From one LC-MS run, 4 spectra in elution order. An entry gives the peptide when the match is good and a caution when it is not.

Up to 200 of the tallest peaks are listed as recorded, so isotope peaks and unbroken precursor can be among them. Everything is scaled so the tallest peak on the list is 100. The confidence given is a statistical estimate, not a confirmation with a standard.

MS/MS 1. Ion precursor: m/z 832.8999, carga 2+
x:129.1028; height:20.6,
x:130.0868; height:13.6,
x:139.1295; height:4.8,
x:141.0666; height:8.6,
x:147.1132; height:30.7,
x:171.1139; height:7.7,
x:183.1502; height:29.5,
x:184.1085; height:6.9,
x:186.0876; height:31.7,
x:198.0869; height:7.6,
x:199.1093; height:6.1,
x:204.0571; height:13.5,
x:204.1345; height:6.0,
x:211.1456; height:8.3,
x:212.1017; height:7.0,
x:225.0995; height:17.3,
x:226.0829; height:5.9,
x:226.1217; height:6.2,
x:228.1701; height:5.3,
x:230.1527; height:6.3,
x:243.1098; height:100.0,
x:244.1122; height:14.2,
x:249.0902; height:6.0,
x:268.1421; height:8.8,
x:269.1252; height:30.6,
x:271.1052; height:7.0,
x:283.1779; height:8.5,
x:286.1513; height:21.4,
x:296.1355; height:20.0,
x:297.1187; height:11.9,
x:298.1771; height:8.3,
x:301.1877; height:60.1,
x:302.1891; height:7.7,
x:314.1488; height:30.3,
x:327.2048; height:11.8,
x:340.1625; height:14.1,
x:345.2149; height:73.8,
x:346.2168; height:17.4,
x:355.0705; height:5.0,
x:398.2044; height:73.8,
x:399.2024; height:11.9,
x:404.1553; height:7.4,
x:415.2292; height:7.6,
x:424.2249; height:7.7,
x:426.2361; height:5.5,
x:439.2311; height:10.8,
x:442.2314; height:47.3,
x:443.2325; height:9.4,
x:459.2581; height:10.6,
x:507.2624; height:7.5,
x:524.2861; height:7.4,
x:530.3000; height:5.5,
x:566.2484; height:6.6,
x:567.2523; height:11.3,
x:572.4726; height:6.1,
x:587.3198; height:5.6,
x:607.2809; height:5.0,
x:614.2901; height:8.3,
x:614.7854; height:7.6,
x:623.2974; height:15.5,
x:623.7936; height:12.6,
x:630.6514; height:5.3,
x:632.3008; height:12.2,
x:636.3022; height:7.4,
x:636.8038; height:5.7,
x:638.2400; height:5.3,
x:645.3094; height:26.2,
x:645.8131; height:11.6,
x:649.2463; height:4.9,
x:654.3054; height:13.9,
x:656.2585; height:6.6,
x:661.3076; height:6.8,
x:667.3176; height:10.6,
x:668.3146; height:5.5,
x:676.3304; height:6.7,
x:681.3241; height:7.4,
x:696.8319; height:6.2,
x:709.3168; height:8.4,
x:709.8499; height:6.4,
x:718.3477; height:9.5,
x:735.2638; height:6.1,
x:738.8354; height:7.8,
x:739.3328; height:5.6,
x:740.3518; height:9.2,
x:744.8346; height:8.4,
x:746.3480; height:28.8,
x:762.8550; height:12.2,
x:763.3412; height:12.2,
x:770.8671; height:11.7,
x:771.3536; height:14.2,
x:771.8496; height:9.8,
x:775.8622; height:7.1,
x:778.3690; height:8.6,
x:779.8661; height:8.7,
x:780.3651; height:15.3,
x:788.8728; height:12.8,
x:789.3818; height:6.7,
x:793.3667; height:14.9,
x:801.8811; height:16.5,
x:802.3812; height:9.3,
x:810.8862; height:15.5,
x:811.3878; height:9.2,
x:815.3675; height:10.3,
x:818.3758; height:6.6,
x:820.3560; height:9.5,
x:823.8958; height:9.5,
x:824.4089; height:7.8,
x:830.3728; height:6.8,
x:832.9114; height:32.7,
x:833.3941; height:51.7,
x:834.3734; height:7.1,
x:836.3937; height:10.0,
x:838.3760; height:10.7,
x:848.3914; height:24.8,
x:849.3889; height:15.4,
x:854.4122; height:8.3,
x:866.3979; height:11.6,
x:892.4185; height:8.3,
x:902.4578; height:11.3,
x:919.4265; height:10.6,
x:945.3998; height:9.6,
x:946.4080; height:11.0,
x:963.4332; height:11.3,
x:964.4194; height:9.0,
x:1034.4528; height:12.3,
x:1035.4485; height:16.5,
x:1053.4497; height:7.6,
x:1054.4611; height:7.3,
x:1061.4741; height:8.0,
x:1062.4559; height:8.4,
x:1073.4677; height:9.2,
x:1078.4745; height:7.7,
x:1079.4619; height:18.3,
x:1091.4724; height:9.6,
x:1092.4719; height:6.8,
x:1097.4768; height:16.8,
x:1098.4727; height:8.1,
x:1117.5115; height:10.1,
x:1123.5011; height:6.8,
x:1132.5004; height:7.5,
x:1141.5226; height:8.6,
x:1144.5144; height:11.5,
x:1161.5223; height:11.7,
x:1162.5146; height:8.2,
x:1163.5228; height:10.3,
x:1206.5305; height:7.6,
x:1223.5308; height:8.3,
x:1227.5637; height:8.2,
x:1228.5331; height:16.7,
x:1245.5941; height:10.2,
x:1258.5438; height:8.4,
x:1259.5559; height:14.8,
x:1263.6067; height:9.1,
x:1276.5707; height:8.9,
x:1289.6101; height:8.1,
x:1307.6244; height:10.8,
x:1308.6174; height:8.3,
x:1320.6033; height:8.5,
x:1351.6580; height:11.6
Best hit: no peptide assigned

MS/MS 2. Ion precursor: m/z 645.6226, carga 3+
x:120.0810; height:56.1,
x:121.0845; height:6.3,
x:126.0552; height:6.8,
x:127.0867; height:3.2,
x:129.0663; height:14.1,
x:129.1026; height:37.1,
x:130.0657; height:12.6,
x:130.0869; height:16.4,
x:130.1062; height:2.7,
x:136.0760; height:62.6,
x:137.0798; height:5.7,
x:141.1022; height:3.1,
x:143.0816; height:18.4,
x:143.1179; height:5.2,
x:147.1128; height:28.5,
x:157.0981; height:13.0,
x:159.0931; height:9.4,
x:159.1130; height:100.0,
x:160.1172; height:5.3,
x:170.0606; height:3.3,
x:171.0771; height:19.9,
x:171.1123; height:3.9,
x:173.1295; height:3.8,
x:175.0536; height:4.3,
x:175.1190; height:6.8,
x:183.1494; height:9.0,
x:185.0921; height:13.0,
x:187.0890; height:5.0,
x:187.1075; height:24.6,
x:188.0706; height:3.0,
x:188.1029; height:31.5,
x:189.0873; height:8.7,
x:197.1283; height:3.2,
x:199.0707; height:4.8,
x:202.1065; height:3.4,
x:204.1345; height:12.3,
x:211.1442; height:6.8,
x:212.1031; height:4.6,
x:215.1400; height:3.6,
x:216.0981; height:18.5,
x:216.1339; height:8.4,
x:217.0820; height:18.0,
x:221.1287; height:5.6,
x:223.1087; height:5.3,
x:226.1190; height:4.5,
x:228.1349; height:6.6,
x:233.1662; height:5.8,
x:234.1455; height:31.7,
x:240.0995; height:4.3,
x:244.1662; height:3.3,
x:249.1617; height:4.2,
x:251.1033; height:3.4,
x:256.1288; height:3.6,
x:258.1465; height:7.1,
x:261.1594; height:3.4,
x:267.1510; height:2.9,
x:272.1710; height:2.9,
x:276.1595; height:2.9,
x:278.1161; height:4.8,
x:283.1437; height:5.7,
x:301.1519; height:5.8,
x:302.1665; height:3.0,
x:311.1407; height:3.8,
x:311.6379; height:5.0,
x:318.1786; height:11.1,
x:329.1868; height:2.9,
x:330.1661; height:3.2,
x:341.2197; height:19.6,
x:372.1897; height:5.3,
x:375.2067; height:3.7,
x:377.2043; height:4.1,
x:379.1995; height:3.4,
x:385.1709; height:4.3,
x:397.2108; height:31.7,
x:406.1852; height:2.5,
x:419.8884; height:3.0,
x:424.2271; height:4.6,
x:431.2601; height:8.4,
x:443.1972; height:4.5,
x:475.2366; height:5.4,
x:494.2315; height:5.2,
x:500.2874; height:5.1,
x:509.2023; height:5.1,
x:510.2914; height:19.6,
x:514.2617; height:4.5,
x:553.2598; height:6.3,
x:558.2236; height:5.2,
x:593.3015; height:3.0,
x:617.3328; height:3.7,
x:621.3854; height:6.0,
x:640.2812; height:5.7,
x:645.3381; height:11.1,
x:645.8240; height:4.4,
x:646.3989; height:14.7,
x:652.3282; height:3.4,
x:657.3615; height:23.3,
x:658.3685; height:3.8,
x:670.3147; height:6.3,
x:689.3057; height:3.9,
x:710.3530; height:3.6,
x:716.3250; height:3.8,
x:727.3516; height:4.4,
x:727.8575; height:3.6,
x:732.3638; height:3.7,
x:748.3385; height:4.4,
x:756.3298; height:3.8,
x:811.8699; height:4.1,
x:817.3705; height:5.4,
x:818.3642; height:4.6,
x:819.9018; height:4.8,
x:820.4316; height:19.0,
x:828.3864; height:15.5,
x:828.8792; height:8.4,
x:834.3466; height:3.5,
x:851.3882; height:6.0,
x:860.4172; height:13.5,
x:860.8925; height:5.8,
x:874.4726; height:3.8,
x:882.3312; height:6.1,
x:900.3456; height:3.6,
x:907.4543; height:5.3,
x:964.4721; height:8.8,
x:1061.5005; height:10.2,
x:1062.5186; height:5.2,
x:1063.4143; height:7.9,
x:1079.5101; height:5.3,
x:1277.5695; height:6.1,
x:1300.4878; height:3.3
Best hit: NTPPTM[Oxidation]D[Dehydrated]TDGSYFLYSK (confidence 30%) / NTPPTM[Oxidation]DT[Dehydrated]DGSYFLYSK (confidence 25%) / NTPPT[Dehydrated]M[Oxidation]DTDGSYFLYSK (confidence 20%) / NTPPTM[Oxidation]DTD[Dehydrated]GSYFLYSK (confidence 15%)
Peak labels under the best match: 120.0810 Imm-F; 121.0845 Imm-F iso1; 129.1026 y1-H2O; 130.0869 y1-NH3; 130.1062 y1-H2O iso1; 136.0760 Imm-Y; 137.0798 Imm-Y iso1; 147.1128 y1; 188.1029 a2; 199.0707 b2-NH3; 216.0981 b2; 216.1339 y2-H2O; 234.1455 y2; 329.1868 y5^2+; 379.1995 y3-H2O; 397.2108 y3; 443.1972 int. PPTM[Oxidation]; 494.2315 b5-NH3; 510.2914 y4; 640.2812 b6-H2O; 657.3615 y5; 658.3685 y5 iso1; 811.8699 y14^2+; 820.4316 y6; 851.3882 y15-H2O^2+; 907.4543 y7; 964.4721 y8; 1061.5005 y9-H2O; 1079.5101 y9; 1277.5695 y11

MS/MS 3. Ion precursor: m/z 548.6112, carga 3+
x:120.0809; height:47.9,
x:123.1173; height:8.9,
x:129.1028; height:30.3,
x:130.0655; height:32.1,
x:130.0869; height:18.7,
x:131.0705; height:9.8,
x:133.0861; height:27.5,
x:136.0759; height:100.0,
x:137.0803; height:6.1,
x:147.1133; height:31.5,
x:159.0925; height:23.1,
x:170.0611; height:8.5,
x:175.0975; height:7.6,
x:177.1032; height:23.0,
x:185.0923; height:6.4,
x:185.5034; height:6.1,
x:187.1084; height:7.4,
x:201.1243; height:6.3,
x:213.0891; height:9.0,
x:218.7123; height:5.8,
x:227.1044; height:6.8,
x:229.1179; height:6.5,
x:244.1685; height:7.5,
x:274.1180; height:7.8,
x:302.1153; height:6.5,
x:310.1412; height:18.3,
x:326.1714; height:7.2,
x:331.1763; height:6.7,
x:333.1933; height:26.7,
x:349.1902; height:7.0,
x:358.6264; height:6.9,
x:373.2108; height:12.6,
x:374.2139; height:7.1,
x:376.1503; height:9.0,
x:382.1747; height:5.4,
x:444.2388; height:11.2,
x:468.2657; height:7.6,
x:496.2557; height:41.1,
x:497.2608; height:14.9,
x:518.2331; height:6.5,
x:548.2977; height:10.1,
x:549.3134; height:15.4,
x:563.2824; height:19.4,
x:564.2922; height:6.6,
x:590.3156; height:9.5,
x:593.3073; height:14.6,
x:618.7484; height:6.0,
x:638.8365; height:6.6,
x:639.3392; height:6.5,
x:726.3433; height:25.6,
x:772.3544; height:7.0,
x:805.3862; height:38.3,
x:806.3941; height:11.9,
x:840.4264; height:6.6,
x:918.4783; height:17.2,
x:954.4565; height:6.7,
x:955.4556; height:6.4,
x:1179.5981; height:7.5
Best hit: KGFYPPDIYTEWK (confidence 99%)
Cleavages seen: 8 of 12
Peak labels: 120.0809 Imm-F; 129.1028 y1-H2O; 130.0869 y1-NH3; 136.0759 Imm-Y; 137.0803 Imm-Y iso1; 147.1133 y1; 159.0925 Imm-W; 185.0923 int. PD-CO; 201.1243 int. DI-CO; 213.0891 int. PD; 229.1179 int. DI; 310.1412 int. PPD; 326.1714 int. PDI; 333.1933 b3; 496.2557 b4; 497.2608 b4 iso1; 563.2824 y4; 593.3073 b5; 726.3433 y5; 805.3862 b7; 806.3941 b7 iso1; 918.4783 b8; 954.4565 y7; 955.4556 y7 iso1

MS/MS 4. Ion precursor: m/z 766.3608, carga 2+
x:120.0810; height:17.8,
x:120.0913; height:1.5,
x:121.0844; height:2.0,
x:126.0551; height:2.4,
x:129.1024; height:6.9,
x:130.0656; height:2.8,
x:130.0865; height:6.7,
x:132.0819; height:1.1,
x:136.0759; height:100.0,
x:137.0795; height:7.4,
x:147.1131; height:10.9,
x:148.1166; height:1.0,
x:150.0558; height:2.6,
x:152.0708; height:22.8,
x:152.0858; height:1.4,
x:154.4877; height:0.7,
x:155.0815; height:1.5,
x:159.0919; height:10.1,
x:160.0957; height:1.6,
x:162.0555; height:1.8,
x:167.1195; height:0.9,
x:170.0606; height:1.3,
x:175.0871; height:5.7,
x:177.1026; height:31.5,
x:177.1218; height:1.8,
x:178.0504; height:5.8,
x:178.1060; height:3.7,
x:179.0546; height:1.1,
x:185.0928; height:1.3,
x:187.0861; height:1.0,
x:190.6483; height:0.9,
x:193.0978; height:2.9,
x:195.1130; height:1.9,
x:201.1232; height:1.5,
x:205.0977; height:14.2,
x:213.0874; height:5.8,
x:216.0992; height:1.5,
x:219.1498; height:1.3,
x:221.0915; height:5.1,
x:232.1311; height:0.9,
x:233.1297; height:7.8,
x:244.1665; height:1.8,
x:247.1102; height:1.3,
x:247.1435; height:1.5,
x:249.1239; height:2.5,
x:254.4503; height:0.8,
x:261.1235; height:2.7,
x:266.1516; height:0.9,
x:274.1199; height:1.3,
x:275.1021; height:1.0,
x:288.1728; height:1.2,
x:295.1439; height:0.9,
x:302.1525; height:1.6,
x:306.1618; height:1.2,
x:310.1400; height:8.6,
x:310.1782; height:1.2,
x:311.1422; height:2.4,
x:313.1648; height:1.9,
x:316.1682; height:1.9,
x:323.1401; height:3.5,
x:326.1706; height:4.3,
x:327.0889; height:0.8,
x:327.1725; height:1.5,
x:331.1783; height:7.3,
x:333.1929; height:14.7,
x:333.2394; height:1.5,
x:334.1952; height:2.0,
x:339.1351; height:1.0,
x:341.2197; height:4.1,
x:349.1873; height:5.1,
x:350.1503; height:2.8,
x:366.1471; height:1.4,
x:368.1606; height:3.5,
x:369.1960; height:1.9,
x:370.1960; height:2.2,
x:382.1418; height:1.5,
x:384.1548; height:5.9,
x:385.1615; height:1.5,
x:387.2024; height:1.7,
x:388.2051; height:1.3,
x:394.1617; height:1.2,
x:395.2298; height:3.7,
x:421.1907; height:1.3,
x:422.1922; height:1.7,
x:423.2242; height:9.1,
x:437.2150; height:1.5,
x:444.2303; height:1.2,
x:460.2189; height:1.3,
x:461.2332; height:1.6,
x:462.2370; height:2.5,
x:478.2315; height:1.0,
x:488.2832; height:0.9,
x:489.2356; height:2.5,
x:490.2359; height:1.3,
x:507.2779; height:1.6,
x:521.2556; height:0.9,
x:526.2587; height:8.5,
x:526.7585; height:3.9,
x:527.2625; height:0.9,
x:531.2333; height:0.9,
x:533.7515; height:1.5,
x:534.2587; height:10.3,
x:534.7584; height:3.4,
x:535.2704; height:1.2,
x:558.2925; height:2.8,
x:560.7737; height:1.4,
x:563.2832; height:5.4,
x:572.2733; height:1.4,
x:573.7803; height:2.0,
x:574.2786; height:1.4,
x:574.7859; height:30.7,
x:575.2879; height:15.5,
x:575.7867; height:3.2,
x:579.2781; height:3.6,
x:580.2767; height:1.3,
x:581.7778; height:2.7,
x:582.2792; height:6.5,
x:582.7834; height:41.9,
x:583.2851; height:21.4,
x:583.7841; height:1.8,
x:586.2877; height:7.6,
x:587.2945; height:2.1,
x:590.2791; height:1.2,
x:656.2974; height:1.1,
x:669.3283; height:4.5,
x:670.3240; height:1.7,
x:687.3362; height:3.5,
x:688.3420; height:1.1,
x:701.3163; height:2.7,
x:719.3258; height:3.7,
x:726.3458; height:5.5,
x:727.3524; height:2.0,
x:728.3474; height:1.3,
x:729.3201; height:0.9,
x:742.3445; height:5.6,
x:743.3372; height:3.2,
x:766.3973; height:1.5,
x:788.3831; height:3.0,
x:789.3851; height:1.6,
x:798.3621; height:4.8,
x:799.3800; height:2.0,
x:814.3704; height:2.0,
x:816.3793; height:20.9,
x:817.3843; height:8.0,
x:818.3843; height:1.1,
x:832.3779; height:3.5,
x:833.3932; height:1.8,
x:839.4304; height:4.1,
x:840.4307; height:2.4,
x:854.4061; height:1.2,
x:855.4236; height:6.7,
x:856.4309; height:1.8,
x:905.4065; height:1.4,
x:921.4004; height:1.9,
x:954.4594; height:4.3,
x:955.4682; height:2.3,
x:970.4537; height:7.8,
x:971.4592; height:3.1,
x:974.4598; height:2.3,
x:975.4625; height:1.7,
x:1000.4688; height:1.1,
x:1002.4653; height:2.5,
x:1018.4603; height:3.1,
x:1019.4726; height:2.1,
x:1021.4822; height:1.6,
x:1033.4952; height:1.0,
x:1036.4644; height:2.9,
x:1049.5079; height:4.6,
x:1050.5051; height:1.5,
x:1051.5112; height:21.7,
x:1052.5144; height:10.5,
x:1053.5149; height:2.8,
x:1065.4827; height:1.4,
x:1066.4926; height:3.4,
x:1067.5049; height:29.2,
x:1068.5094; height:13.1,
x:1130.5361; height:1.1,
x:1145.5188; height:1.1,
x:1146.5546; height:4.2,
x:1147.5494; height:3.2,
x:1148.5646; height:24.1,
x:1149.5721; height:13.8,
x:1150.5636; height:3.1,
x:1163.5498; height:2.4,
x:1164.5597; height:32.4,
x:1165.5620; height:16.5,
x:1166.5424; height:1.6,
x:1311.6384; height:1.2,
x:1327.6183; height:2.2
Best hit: GFYPP[Oxidation]DIYTEWK (confidence 45%) / GFYP[Oxidation]PDIYTEWK (confidence 20%)
Peak labels under the best match: 120.0810 Imm-F; 121.0844 Imm-F iso1; 129.1024 y1-H2O; 130.0865 y1-NH3; 136.0759 Imm-Y; 137.0795 Imm-Y iso1; 147.1131 y1; 148.1166 y1 iso1; 159.0919 Imm-W; 160.0957 Imm-W iso1; 177.1026 a2; 178.1060 a2 iso1; 187.0861 b2-H2O; 205.0977 b2; 233.1297 int. YP-CO; 261.1235 int. YP; 311.1422 int. FY; 316.1682 y2-NH3; 333.1929 y2; 334.1952 y2 iso1; 350.1503 b3-H2O; 368.1606 b3; 394.1617 int. YTE; 462.2370 y3; 534.2587 y8^2+; 534.7584 y8^2+ iso1; 563.2832 y4; 573.7803 y9-H2O^2+; 574.2786 y9-H2O^2+ iso1; 582.7834 y9^2+; 583.2851 y9^2+ iso1; 583.7841 y9^2+ iso2; 726.3458 y5; 727.3524 y5 iso1; 839.4304 y6; 840.4307 y6 iso1; 954.4594 y7; 955.4682 y7 iso1; 1067.5049 y8; 1068.5094 y8 iso1; 1146.5546 y9-H2O; 1147.5494 y9-H2O iso1; 1164.5597 y9; 1165.5620 y9 iso1; 1327.6183 y10

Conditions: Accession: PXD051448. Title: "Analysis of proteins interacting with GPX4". Species sampled: Homo sapiens. The study identifies proteins that interact with GPX4. A375 and 293T cells were infected with lentivirus encoding Flag-GPX4 or empty vector, and Flag-tagged complexes were enriched with anti-Flag magnetic beads and analysed by LC-MS/MS, with the empty vector as pull-down control in each cell line. The proteins underwent trypsin digestion. Recorded with HCD fragmentation (instrument: LTQ Orbitrap).